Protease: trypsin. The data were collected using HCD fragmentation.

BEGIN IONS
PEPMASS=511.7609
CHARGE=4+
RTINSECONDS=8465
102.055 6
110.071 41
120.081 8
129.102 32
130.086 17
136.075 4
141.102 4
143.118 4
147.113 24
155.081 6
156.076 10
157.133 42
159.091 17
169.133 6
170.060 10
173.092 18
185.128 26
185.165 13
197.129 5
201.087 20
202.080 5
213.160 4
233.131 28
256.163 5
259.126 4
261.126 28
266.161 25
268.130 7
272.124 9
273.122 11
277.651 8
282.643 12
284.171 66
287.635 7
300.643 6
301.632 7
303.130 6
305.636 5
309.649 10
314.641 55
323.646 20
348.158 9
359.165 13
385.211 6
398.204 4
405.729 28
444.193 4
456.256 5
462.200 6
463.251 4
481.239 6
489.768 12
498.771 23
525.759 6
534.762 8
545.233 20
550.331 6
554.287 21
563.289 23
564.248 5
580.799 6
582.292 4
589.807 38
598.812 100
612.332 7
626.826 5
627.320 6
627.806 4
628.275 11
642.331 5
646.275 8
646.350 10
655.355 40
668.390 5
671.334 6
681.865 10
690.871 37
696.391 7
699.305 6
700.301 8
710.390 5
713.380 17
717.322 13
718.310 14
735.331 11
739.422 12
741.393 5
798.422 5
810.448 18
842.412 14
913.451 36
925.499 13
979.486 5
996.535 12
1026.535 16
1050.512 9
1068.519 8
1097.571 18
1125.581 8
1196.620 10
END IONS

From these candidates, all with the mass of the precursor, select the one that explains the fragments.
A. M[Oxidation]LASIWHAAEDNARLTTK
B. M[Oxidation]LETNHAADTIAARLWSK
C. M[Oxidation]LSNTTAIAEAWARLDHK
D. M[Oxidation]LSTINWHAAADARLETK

Candidate C, M[Oxidation]LSNTTAIAEAWARLDHK.

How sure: 99%
Peak annotations:
102.06: imm. E
110.07: imm. H
129.10: y1-H2O+
130.09: y1-NH3+
147.11: y1+
155.08: int TA-H2O
157.13: int AI-CO
159.09: imm. W
173.09: int TA
185.13: int AI
197.13: b2-CH4SO+
201.09: int AE
202.08: int SN
233.13: a2+
256.16: int AIA
261.13: b2+
266.16: y2-H2O+
272.12: int AEA
284.17: y2+
303.13: int SNT
348.16: b3+
398.20: b4-CH4SO+
444.19: b4-H2O+
456.26: int ARLD
462.20: b4+
463.25: y7++
489.77: y8-H2O++
498.77: y8++
545.23: b5-H2O+
554.29: y9-H2O++
563.29: y9++
589.81: y10-H2O++
598.81: y10++
646.28: b6-H2O+
646.35: y11-H2O++
655.36: y11++
668.39: y5+
671.33: b7-CH4SO+
681.87: y12-H2O++
690.87: y12++
717.32: b7-H2O+
718.31: b7-NH3+
735.33: b7+
739.42: y6+
741.39: y13++
925.50: y7+
996.54: y8+
1125.58: y9+
1196.62: y10+